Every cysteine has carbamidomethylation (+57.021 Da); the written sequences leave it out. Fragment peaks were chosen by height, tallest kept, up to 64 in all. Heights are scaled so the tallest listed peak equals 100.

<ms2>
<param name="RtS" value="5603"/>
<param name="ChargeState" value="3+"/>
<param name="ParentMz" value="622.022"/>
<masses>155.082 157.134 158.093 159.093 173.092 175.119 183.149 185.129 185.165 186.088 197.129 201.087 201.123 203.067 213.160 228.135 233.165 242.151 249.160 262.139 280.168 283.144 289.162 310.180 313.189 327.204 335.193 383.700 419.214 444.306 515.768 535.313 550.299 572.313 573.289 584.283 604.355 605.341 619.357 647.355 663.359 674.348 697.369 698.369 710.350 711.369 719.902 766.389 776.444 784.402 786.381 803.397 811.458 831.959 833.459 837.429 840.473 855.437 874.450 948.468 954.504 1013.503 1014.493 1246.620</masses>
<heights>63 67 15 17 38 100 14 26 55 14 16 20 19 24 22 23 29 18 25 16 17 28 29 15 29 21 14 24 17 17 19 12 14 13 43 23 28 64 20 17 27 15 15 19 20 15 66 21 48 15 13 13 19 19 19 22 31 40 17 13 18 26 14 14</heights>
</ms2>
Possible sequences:
* ALQILNLAHYEIPGRR (prob. 0.90)
Modifications: none | Formula: C84H138N26O22 | Theoretical neutral mass: 1863.0479 Da | Intensity explained: 26% | Backbone bonds with an ion: 5 of 15 | Protein match: CRAL-TRIO domain-containing protein (A0A8R2AJK6) | Taxon: Bombyx mori | Measured neutral mass: 1863.044 Da | Residues the ladder does not order: A1-L2, N6-R15
Fragment annotation:
157.13	a2
158.09	y1-17
175.12	y1
185.13	b2
313.19	b3
663.36	y11^2
719.90	y12^2
776.44	y13^2
831.96	y14-17^2
840.47	y14^2

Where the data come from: The sample derives from Bombyx mori. Experimental condition: material: whole animal; time: egg, freshly laid (white); stage: egg. The protein sample was treated with trypsin for digestion. Mass spectrometer Orbitrap Exploris 480, fragmentation HCD.